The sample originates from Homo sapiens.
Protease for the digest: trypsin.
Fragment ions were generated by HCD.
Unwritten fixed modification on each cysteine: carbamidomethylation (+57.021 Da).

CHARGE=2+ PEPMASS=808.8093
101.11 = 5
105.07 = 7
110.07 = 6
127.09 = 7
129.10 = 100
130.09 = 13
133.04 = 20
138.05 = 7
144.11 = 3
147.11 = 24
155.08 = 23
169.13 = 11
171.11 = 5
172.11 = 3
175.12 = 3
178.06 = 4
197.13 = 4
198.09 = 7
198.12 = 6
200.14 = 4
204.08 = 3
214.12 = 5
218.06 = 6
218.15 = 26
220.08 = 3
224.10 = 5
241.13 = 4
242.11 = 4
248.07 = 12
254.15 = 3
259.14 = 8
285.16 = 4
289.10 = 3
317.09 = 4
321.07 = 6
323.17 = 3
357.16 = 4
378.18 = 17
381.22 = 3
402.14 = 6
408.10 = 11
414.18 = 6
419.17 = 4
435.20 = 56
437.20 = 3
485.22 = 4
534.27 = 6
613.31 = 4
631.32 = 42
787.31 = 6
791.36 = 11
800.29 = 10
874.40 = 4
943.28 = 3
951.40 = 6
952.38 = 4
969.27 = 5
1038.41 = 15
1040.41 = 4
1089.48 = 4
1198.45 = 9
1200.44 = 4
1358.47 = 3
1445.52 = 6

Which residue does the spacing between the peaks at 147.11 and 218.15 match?
A gap of 71.04 fits alanine (A), residue mass 71.04.

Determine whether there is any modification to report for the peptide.
Yes; carbamylation on the N-terminus.

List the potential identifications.
(carb)-KSCCSCCPVGCAK
Assignment confidence: 99%
Next best: n/a

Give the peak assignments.
101.11  immonium K
129.10  y1-H2O
130.09  y1-NH3
133.04  immonium C(cam)
144.11  a1
147.11  y1
169.13  int. PV-CO
172.11  b1
197.13  int. PV
200.14  y2-H2O
218.06  int. GC
218.15  y2
220.08  int. SC-CO
241.13  b2-H2O
242.11  b2-NH3
248.07  int. SC
254.15  int. PVG
259.14  b2
289.10  int. GCA
321.07  int. CC
357.16  int. CPV
378.18  y3
402.14  b3-NH3
408.10  int. SCC
414.18  int. CPVG
419.17  b3
435.20  y4
485.22  int. PVGCA
534.27  y5
631.32  y6
791.36  y7
800.29  prec-NH3 2+
969.27  b7-NH3
1038.41  y9
1198.45  y10
1358.47  y11
1445.52  y12

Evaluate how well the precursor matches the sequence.
Error in ppm: +0.4 (calculated m/z 808.8090).